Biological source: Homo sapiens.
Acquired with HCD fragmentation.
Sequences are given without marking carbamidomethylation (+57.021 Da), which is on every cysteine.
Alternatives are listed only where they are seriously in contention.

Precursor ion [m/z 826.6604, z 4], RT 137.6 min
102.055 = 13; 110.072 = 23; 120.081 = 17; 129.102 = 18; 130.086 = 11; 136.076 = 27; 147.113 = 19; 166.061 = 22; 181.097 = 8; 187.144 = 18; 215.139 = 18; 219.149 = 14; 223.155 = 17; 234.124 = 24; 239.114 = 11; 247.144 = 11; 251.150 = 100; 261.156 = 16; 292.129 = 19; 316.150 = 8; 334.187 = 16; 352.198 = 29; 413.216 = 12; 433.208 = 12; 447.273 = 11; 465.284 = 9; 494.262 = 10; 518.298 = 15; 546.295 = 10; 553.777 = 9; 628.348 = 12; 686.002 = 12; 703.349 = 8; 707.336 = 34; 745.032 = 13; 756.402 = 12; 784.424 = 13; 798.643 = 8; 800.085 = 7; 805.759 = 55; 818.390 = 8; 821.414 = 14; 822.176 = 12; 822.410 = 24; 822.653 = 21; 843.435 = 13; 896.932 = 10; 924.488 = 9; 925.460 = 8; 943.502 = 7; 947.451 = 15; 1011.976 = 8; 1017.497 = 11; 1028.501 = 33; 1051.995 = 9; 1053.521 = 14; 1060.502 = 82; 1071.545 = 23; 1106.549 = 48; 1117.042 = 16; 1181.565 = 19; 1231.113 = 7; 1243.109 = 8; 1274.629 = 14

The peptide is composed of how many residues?
Residues: 27.

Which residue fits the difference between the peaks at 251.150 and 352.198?
A gap of 101.048 fits threonine (T), residue mass 101.048.

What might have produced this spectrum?
1. LHTIYQSVELPETHQM[Oxidation]LLQTCRDFAEK (99%)

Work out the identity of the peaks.
102.055 -> E immonium, 110.072 -> H immonium, 120.081 -> F immonium, 129.102 -> y1-H2O+, 130.086 -> y1-NH3+, 136.076 -> Y immonium, 147.113 -> y1+, 187.144 -> internal TI-CO, 215.139 -> internal TI, 223.155 -> a2+, 239.114 -> internal HT, 251.150 -> b2+, 292.129 -> internal YQ, 316.150 -> internal SVE, 334.187 -> b3-H2O+, 352.198 -> b3+, 413.216 -> b7-H2O++, 447.273 -> b4-H2O+, 465.284 -> b4+, 494.262 -> y4+, 628.348 -> b5+, 707.336 -> y17+++, 745.032 -> y18+++, 756.402 -> b6+, 822.410 -> p-NH3++++, 843.435 -> b7+, 896.932 -> y14++, 924.488 -> b8-H2O+, 947.451 -> y15++, 1011.976 -> y16++, 1028.501 -> y17-CH4SO++, 1051.995 -> y17-NH3++, 1060.502 -> y17++, 1071.545 -> b9+, 1117.042 -> y18++, 1181.565 -> y19++, 1274.629 -> y21++

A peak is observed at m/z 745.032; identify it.
m/z 745.032 corresponds to y18+++, i.e. the last 18 residues (LPETHQMLLQTCRDFAEK), charge 3+.